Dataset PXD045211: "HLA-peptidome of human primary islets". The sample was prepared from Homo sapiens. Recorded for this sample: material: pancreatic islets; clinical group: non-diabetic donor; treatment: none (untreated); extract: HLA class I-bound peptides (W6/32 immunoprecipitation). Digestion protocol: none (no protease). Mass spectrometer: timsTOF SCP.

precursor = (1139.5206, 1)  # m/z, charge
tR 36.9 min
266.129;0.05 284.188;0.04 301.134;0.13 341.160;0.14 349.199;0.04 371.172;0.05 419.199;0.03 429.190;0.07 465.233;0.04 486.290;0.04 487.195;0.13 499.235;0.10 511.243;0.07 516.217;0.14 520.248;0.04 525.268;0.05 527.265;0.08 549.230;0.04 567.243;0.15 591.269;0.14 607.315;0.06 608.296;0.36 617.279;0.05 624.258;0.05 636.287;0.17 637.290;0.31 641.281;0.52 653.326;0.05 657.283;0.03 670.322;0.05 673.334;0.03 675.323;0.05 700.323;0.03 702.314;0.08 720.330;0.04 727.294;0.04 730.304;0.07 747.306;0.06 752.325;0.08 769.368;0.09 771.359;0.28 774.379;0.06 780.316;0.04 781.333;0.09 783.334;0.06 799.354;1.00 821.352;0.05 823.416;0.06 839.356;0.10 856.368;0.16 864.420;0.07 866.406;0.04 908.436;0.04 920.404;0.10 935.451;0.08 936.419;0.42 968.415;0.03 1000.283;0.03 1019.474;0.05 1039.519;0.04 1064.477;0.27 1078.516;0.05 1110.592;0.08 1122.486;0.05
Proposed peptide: PWSQHYHQG (very high, 99%)
Mods: none; Chemical formula: C52H66N16O14; Calculated mass: 1138.4944 Da; Precursor error: +16.6 ppm; Matched intensity: 62%; Bond coverage: 7 of 8; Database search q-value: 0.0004; Protein's organism: Homo sapiens; Precursor neutral mass: 1138.513 Da
Peak annotations: int QH 266.129, int HY 301.134, y3+ 341.160, b3+ 371.172, int QHY 429.190, y4-NH3+ 487.195, b4+ 499.235, int SQHY 516.217, a5+ 608.296, y5-NH3+ 624.258, b5+ 636.287, y5+ 641.281, y6-NH3+ 752.325, a6+ 771.359, b6-H2O+ 781.333, b6+ 799.354, y7-NH3+ 839.356, y7+ 856.368, b7+ 936.419, b8+ 1064.477, p-NH3+ 1122.486